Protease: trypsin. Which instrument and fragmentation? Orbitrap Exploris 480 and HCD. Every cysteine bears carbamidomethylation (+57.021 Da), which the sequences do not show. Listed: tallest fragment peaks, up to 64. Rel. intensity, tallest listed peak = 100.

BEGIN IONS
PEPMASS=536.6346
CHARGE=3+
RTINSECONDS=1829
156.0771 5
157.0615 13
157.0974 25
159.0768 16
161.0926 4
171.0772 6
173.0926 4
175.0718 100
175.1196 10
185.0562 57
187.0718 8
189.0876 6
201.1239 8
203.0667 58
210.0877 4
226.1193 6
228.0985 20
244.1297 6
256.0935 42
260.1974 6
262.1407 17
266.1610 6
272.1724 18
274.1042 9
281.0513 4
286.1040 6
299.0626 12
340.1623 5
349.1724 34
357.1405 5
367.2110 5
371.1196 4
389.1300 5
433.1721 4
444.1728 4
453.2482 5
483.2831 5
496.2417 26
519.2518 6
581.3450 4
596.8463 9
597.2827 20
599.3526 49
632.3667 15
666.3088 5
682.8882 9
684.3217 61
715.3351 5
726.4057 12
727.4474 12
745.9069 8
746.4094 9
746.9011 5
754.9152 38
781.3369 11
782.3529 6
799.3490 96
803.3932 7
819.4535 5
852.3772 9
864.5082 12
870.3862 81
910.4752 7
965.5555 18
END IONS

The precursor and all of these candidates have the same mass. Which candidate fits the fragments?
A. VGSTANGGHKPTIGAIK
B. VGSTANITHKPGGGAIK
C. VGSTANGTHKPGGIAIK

Pick B, VGSTANITHKPGGGAIK.

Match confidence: 99%
Peak labels: {"260.1974": "y2+", "599.3526": "y7+", "727.4474": "y8+", "864.5082": "y9+", "965.5555": "y10+", "483.2831": "y10++", "596.8463": "y12++", "632.3667": "y13++", "682.8882": "y14++", "726.4057": "y15++", "754.9152": "y16++", "157.0974": "b2+", "244.1297": "b3+", "745.9069": "y16-H2O++", "746.4094": "y16-NH3++", "226.1193": "b3-H2O+", "340.1623": "PGGGA internal", "367.2110": "THK internal", "453.2482": "PGGGAI internal"}